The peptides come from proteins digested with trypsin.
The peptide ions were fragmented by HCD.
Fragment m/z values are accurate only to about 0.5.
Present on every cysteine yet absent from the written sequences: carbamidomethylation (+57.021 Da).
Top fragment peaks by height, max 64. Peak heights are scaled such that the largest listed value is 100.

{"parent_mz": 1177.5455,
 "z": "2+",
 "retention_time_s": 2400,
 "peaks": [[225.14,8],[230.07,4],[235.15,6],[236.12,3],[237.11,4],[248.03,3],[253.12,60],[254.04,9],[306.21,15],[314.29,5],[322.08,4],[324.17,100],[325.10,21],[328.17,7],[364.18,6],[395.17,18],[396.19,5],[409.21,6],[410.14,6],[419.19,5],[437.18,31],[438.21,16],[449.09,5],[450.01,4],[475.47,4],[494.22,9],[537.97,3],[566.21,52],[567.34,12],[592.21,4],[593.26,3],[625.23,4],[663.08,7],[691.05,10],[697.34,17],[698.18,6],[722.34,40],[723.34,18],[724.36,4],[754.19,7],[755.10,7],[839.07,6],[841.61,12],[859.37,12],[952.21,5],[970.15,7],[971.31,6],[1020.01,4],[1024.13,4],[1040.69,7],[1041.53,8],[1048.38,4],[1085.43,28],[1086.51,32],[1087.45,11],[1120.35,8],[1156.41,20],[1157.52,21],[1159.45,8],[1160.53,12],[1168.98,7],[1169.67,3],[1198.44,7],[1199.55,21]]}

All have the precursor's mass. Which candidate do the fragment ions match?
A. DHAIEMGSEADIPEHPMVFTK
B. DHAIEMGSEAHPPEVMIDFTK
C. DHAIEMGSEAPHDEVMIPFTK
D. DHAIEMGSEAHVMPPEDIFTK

DHAIEMGSEADIPEHPMVFTK, candidate A. Matching the b and y ions to the spectrum gives 19 for A, 12 for B, 12 for C and 12 for D.

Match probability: 99%
Peak labels:
m/z 248.03: y2
m/z 395.17: y3
m/z 494.22: y4
m/z 625.23: y5
m/z 722.34: y6
m/z 859.37: y7
m/z 1085.43: y9
m/z 253.12: b2
m/z 324.17: b3
m/z 437.18: b4
m/z 566.21: b5
m/z 697.34: b6
m/z 754.19: b7
m/z 1041.53: b10
m/z 1156.41: b11
m/z 230.07: y2-H2O
m/z 235.15: b2-H2O
m/z 306.21: b3-H2O
m/z 419.19: b4-H2O
m/z 225.14: a2
m/z 409.21: a4
m/z 396.19: y3 13C
m/z 567.34: b5 13C
m/z 698.18: b6 13C
m/z 723.34: y6 13C